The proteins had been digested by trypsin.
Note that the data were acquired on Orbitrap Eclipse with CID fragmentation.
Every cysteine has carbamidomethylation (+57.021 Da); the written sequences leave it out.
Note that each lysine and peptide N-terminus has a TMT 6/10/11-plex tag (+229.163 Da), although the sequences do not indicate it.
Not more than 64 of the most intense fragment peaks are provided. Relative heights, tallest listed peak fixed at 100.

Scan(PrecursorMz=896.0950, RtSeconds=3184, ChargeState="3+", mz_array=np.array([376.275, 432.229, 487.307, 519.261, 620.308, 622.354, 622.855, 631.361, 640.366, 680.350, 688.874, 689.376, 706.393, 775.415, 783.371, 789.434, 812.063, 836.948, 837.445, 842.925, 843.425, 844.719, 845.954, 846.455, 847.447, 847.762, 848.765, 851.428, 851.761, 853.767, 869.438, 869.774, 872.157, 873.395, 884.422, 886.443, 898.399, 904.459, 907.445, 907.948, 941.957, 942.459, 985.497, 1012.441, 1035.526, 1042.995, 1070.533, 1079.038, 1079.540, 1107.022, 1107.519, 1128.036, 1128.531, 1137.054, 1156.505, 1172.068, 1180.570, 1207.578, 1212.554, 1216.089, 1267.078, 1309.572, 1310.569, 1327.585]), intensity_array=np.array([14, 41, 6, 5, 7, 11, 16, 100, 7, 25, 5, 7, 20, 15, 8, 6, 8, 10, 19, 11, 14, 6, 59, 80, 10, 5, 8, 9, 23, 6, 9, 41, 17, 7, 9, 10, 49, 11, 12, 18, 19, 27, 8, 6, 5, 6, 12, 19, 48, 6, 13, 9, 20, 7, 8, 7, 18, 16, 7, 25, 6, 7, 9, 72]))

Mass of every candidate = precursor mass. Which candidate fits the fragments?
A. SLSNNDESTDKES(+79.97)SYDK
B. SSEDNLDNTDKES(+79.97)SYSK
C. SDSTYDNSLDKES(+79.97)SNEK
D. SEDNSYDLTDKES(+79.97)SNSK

C (SDSTYDNSLDKES(+79.97)SNEK). Matched b and y ions stand at 2 for A, 1 for B, 15 for C and 1 for D.

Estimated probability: 98%
Ion assignments: 376.28 y1; 706.39 y4; 873.40 y5; 680.35 y7++; 1128.04 y15++; 432.23 b2; 519.26 b3; 620.31 b4; 783.37 b5; 898.40 b6; 1012.44 b7; 1212.55 b9; 1327.59 b10; 842.93 b11++; 907.45 b12++; 487.31 y2-H2O; 775.42 y5-H3PO4; 904.46 y6-H3PO4; 631.36 y7-H3PO4++; 688.87 y8-H3PO4++; 845.95 y11-H3PO4++; 1035.53 y14-H3PO4++; 1079.04 y15-H3PO4++; 1309.57 b10-H2O; 1310.57 b10-NH3; 941.96 b13-H3PO4++; 1107.02 b16-H3PO4++; 689.38 y8-H3PO4++ iso1; 843.43 b11++ iso1; 846.46 y11-H3PO4++ iso1; 907.95 b12++ iso1; 942.46 b13-H3PO4++ iso1; 1107.52 b16-H3PO4++ iso1; 1128.53 y15++ iso1